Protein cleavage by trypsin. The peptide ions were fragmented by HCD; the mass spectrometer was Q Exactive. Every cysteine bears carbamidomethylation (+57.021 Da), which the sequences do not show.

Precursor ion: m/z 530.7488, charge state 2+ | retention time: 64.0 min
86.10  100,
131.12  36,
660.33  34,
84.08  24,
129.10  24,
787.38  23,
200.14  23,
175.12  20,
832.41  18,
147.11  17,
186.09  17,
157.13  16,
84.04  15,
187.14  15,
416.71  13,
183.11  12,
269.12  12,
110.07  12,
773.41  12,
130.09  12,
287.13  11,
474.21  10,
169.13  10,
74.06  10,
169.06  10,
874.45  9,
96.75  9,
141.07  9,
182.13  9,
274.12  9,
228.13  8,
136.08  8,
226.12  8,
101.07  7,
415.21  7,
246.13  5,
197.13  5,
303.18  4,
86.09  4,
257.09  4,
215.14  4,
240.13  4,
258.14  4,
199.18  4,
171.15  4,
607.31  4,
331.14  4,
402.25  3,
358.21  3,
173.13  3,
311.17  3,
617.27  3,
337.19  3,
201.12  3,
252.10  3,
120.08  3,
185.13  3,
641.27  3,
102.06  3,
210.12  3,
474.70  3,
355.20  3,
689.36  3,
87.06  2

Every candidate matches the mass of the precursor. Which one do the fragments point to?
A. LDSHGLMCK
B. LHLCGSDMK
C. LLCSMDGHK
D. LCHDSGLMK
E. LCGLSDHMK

E, i.e. LCGLSDHMK.

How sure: 0.99
Peaks accounted for:
* 84.08 = Imm-K-NH3
* 86.10 = Imm-L/I
* 110.07 = Imm-H
* 129.10 = y1-H2O
* 130.09 = y1-NH3
* 147.11 = y1
* 240.13 = int GLS-H2O
* 246.13 = a2
* 258.14 = int GLS
* 274.12 = b2
* 331.14 = b3
* 415.21 = y3
* 474.21 = y8(2+)
* 617.27 = y5
* 787.38 = y7